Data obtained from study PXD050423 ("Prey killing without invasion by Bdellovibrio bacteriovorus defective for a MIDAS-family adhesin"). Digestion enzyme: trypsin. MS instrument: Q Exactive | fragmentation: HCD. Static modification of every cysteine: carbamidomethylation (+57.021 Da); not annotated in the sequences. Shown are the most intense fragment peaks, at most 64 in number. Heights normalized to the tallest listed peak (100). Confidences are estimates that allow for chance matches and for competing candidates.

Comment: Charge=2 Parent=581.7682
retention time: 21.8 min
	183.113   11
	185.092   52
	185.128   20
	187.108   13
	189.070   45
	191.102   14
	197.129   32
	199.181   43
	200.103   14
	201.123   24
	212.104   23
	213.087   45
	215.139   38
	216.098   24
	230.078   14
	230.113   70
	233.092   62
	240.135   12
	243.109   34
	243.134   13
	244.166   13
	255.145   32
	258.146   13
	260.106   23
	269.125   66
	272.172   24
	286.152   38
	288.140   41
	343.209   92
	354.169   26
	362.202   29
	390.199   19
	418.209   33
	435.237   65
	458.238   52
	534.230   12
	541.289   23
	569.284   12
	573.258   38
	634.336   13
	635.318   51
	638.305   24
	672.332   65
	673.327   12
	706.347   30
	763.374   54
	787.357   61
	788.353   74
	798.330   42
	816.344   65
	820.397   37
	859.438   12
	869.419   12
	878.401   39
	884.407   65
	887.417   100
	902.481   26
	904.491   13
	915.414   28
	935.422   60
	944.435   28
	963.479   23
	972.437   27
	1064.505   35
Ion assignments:
mz,ion
191.10,y(2) +TA
286.15,b(2) +ER
569.28,b(4) +PW
816.34,b(6) +CS
915.41,b(7) +V
972.44,b(8) +G
230.11,y(3)-H2O
269.13,b(2)-NH3
798.33,b(6)-H2O
541.29,a(4)
788.35,a(6)
887.42,a(7)
944.44,a(8)
573.26,precursor-NH3²⁺
ID: ERPWCSVGTA 90%
Modifications: only the fixed ones
Theoretical neutral mass: 1161.5237 Da
Intensity explained: 28%
Precursor neutral mass: 1161.522 Da
Stretches of unproven order: E1-R2, P3-W4, C5-S6, T9-A10
Another precursor seems to contribute: YNPDVDDAPR [z=2] - y(2) 272.17, y(3) 343.21, y(4) 458.24, y(6) 672.33, y(7) 787.36, y(8) 884.41